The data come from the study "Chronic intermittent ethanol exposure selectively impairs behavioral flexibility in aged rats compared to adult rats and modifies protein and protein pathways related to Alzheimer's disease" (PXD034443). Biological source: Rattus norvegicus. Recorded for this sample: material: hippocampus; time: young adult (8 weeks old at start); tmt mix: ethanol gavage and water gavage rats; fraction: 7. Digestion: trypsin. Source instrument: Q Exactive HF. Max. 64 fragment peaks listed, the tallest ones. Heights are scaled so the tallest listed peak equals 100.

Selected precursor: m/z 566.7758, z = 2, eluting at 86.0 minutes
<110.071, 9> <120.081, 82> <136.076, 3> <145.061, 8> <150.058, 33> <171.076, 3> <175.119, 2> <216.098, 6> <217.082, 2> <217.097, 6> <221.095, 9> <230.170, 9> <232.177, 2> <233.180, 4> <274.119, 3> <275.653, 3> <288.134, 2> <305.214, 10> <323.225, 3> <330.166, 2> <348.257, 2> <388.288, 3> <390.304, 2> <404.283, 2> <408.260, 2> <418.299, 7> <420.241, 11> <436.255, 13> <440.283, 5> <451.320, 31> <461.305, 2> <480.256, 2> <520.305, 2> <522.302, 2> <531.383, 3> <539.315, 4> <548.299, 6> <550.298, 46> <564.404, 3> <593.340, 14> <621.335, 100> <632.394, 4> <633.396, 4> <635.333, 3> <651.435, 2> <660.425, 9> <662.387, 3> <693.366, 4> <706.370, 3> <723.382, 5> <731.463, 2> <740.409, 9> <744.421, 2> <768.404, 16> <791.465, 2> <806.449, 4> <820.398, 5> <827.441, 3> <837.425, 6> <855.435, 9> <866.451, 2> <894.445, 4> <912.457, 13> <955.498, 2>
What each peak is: 150.058 (y1) | 221.095 (y2) | 436.255 (b1) | 550.298 (b2) | 621.335 (b3) | 768.404 (b4) | 855.435 (b5) | 912.457 (b6) | 837.425 (b5-H2O) | 894.445 (b6-H2O) | 408.260 (a1) | 522.302 (a2) | 593.340 (a3) | 740.409 (a4) | 827.441 (a5) | 145.061 (internal-SG) | 216.098 (internal-SGA) | 120.081 (imm. F) | 305.214 (whole tag)
Proposed peptide: (tmtpro)-MNAFSGAM
Match probability: 99%
Modifications: a TMTpro tag on the N-terminus; Molecular formula: C42[13C]7H78N10[15N]2O14S2; Precursor error: -0.6 ppm; Intensity explained: 67%; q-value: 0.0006; Taxon: Rattus norvegicus; Precursor neutral mass: 1131.537 Da; Specificity: one end was not made by the enzyme